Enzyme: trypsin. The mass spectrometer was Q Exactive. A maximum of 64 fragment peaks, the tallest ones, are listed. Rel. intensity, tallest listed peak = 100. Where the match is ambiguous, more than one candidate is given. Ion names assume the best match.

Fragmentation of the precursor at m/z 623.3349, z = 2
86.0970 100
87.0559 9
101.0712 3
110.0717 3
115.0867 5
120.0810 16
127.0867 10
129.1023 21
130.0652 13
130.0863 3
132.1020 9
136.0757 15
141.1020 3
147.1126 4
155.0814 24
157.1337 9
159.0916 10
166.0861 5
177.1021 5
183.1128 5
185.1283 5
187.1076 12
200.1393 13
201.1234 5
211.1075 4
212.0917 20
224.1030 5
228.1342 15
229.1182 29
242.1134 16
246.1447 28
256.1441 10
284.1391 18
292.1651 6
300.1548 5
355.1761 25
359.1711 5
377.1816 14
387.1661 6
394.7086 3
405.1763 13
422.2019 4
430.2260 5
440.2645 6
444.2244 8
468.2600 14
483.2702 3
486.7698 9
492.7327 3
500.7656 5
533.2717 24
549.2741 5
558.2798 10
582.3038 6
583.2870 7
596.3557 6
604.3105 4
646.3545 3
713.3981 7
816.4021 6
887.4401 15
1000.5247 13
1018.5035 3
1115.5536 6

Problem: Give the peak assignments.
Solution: 132.1020 is y1 +I, 246.1447 is y2 +N, 713.3981 is y6, 155.0814 is b2 +PG, 242.1134 is b3 +S, 405.1763 is b4 +Y, 533.2717 is b5 +K, 816.4021 is b7 +PW, 887.4401 is b8 +A, 444.2244 is b8^2+, 1000.5247 is b9 +L, 500.7656 is b9^2+, 228.1342 is y2-H2O, 229.1182 is y2-NH3, 224.1030 is b3-H2O, 387.1661 is b4-H2O, 549.2741 is b10-NH3^2+, 127.0867 is a2, 377.1816 is a4, 157.1337 is int. AL-CO, 185.1283 is int. AL, 256.1441 is int. PW-CO, 284.1391 is int. PW, 292.1651 is int. YK, 355.1761 is int. PWA, 468.2600 is int. PWAL, 483.2702 is int. KPWA, 582.3038 is int. PWALN, 86.0970 is imm. L/I, 87.0559 is imm. N, 136.0757 is imm. Y, 159.0916 is imm. W

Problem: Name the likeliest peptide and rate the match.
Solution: PGSYKPWALNI (0.99)